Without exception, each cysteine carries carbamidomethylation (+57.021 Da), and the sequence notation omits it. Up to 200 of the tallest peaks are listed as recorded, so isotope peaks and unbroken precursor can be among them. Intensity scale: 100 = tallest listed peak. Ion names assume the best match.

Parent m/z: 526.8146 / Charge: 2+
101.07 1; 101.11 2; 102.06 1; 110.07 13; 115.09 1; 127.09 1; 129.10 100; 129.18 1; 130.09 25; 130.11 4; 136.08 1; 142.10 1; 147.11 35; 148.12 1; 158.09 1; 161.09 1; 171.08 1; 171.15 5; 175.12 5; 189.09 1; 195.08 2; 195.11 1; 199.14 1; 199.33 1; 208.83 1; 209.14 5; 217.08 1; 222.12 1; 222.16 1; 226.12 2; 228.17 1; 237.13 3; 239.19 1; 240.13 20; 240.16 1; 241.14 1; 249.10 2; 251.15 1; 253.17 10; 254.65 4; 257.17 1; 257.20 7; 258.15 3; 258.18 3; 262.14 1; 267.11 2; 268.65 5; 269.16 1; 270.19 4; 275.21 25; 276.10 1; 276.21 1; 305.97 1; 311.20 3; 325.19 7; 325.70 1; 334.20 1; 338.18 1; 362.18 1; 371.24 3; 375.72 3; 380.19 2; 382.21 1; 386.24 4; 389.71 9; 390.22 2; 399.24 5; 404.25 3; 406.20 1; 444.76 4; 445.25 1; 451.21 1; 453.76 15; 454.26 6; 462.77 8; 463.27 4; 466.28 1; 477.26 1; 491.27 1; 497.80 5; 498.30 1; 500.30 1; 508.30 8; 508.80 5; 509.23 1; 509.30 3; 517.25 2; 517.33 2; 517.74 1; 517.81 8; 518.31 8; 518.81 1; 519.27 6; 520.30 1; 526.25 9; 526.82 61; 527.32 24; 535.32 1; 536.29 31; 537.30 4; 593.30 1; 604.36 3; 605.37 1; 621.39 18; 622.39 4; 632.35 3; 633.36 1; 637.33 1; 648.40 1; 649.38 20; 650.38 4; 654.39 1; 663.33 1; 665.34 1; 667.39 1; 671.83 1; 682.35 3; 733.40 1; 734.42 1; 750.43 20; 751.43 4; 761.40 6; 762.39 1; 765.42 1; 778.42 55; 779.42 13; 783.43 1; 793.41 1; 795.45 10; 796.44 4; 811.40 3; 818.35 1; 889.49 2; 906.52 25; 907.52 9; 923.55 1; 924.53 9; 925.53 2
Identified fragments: 147.11 y1; 275.21 y2; 404.25 y3; 654.39 y5; 783.43 y6; 270.19 b2; 399.24 b3; 536.29 b4; 268.65 b4++; 649.38 b5; 325.19 b5++; 778.42 b6; 389.71 b6++; 906.52 b7; 453.76 b7++; 129.10 y1-H2O; 130.09 y1-NH3; 257.20 y2-H2O; 258.18 y2-NH3; 386.24 y3-H2O; 765.42 y6-H2O; 253.17 b2-NH3; 382.21 b3-NH3; 519.27 b4-NH3; 632.35 b5-NH3; 761.40 b6-NH3; 889.49 b7-NH3; 444.76 b7-H2O++; 445.25 b7-NH3++; 371.24 a3; 508.30 a4; 621.39 a5; 750.43 a6; 517.81 precursor-H2O++; 526.82 precursor++; 240.13 int(EK-H2O); 249.10 int(EH-H2O); 251.15 int(HL); 258.15 int(EK); 267.11 int(EH); 362.18 int(EHL-H2O); 380.19 int(EHL); 101.11 imm K; 102.06 imm E; 110.07 imm H; 130.11 y1-H2O isotope; 148.12 y1 isotope; 241.14 int(EK-H2O) isotope; 269.16 b4++ isotope; 276.21 y2 isotope; 325.70 b5++ isotope; 390.22 b6++ isotope; 454.26 b7++ isotope; 509.30 a4 isotope; 518.31 precursor-H2O++ isotope; 518.81 precursor-H2O++ 2nd isotope; 527.32 precursor++ isotope; 537.30 b4 isotope; 622.39 a5 isotope; 633.36 b5-NH3 isotope; 650.38 b5 isotope; 751.43 a6 isotope; 779.42 b6 isotope; 907.52 b7 isotope
Call: IREHLEKK, 0.99
Mods: none | Formula: C46H81N15O13 | Theoretical neutral mass: 1051.6138 Da | Precursor error: +0.8 ppm | Share of listed intensity explained: 82% | Backbone bonds with an ion: 6 of 7 | Protein: Keratin, type I cytoskeletal 18 (KRT18, P05783) | Protein positions: 112-119 | Precursor neutral mass: 1051.615 Da | Residues whose order the peaks leave open: I1-R2

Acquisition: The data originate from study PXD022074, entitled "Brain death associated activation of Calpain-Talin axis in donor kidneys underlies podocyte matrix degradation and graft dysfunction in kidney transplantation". The sample comes from Homo sapiens. Sample conditions: run type: fraction series; material: kidney cortex biopsy, pooled; fraction: gel slice 14. Digestion enzyme: trypsin. The measurements were made on Q Exactive HF.